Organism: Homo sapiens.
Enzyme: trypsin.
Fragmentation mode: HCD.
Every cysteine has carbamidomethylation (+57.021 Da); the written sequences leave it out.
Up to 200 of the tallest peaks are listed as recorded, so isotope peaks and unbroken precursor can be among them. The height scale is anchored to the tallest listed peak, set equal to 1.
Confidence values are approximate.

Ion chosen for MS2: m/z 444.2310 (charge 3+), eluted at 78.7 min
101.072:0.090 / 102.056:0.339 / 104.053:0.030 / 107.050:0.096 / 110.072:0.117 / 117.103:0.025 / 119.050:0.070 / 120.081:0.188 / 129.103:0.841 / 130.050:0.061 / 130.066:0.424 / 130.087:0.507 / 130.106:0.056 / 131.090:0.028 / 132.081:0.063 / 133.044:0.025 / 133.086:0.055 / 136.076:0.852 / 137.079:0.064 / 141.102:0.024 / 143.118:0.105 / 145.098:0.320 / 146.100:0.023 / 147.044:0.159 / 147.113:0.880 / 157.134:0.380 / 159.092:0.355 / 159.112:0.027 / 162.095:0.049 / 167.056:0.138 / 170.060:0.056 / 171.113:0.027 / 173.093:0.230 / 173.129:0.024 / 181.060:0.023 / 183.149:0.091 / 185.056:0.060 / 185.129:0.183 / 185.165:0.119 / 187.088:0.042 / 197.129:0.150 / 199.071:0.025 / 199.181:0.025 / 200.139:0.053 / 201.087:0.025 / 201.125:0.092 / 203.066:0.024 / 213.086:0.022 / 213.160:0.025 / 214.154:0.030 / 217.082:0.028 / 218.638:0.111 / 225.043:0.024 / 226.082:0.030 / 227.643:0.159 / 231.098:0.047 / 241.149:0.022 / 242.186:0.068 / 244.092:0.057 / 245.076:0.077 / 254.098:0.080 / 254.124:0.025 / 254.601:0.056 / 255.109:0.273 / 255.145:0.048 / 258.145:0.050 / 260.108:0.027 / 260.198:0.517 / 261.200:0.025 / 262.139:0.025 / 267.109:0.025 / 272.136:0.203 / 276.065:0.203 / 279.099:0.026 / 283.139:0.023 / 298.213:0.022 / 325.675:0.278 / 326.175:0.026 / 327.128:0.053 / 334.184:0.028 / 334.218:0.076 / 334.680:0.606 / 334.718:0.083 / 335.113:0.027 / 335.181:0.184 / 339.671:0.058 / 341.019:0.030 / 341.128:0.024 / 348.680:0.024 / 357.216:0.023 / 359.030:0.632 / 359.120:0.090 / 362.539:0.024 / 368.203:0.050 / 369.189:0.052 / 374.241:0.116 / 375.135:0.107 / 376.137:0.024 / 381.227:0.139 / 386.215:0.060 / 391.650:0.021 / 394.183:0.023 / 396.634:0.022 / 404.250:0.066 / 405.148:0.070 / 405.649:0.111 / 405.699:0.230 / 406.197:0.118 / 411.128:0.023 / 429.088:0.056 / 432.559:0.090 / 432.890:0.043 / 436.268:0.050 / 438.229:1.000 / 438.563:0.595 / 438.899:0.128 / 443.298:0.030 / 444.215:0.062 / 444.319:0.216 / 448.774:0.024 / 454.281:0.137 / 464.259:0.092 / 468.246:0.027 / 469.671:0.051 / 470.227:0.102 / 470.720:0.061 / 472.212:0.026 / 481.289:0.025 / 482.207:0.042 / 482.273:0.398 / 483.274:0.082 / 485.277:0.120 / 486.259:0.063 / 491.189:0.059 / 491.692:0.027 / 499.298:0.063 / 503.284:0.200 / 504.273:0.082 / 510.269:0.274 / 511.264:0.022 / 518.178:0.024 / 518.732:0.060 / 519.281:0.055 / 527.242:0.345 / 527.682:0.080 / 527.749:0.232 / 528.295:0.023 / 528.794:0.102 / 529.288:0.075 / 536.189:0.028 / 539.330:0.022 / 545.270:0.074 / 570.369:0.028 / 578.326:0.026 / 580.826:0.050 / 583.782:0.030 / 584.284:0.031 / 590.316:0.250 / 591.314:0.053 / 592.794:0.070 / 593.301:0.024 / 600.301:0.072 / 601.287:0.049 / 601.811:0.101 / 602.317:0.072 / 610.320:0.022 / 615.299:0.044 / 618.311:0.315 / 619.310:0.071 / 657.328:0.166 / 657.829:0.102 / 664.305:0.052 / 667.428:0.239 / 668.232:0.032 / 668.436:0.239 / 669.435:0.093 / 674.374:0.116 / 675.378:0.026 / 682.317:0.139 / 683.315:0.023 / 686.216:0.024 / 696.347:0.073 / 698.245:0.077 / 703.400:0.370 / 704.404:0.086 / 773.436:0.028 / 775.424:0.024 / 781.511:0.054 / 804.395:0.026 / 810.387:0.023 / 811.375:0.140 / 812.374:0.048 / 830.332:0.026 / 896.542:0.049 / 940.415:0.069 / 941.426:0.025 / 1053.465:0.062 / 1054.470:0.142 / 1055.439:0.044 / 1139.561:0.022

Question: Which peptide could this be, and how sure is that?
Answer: QLREWDENLK
Confidence: firm
Competing matches: nothing close

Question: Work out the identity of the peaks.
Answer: 147.113 is y1, 260.198 is y2, 374.241 is y3, 503.284 is y4, 618.311 is y5, 804.395 is y6, 545.270 is y8^2, 601.811 is y9^2, 592.794 is b9^2, 129.103 is y1-H2O, 130.087 is y1-NH3, 242.186 is y2-H2O, 357.216 is y3-NH3, 485.277 is y4-H2O, 486.259 is y4-NH3, 600.301 is y5-H2O, 601.287 is y5-NH3, 394.183 is y6-NH3^2, 381.227 is b3-NH3, 510.269 is b4-NH3, 255.145 is b4-H2O^2, 696.347 is b5-NH3, 348.680 is b5-NH3^2, 810.387 is b6-H2O, 811.375 is b6-NH3, 405.699 is b6-H2O^2, 940.415 is b7-NH3, 1054.470 is b8-NH3, 527.242 is b8-H2O^2, 583.782 is b9-H2O^2, 101.072 is a1, 214.154 is a2, 438.229 is parent-H2O^3, 359.120 is DEN internal, 102.056 is Imm-E, 159.092 is Imm-W, 131.090 is y1-NH3 isotope, 261.200 is y2 isotope, 406.197 is b6-H2O^2 isotope, 438.563 is parent-H2O^3 isotope, 438.899 is parent-H2O^3 2nd isotope, 527.749 is b8-H2O^2 isotope, 584.284 is b9-H2O^2 isotope, 593.301 is b9^2 isotope, 602.317 is y9^2 isotope, 619.310 is y5 isotope, 812.374 is b6-NH3 isotope, 941.426 is b7-NH3 isotope

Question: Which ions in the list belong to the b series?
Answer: b9.

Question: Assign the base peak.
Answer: What appears at m/z 438.229 is parent-H2O^3, namely the whole peptide after loss of water.